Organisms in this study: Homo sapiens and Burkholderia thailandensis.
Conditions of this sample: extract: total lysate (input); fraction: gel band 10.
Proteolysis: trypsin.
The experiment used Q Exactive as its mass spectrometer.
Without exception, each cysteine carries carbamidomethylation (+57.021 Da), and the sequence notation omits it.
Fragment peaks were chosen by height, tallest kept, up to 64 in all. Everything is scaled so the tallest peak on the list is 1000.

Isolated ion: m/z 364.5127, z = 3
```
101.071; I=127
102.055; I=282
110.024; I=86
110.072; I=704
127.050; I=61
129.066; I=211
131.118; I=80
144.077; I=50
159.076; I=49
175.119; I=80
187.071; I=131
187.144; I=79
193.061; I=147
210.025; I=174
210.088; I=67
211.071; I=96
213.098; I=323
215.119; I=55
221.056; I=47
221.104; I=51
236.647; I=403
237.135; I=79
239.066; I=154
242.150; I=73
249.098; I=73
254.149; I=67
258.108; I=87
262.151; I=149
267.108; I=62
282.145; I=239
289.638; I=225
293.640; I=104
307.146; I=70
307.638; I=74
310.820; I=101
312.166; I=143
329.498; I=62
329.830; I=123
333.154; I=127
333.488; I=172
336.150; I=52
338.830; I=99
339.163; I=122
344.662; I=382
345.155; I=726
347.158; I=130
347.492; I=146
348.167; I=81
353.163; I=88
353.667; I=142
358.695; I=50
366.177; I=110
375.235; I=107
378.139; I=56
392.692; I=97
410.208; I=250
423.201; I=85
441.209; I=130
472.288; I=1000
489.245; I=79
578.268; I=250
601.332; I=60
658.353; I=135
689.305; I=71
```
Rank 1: NGTLQHEVHG
Assignment confidence: near certain, 99%
Formula: C45H70N16O16
Calculated mass: 1090.5156 Da
Error: +0.6 ppm
Bond coverage: 7 of 9
Protein match: Small ribosomal subunit protein uS5 (rpsE, Q2SU44)
Taxon: Burkholderia thailandensis
Measured neutral mass: 1090.516 Da
Specificity: one end was not made by the enzyme
What each peak is: 213.10 y2, 312.17 y3, 441.21 y4, 578.27 y5, 289.64 y5(2+), 353.67 y6(2+), 410.21 y7(2+), 489.25 y9(2+), 423.20 y4-18, 689.31 y6-17, 344.66 y6-18(2+), 345.16 y6-17(2+), 144.08 a2, 348.17 HEV-18 internal, 366.18 HEV internal, 101.07 immonium Q, 102.06 immonium E, 110.07 immonium H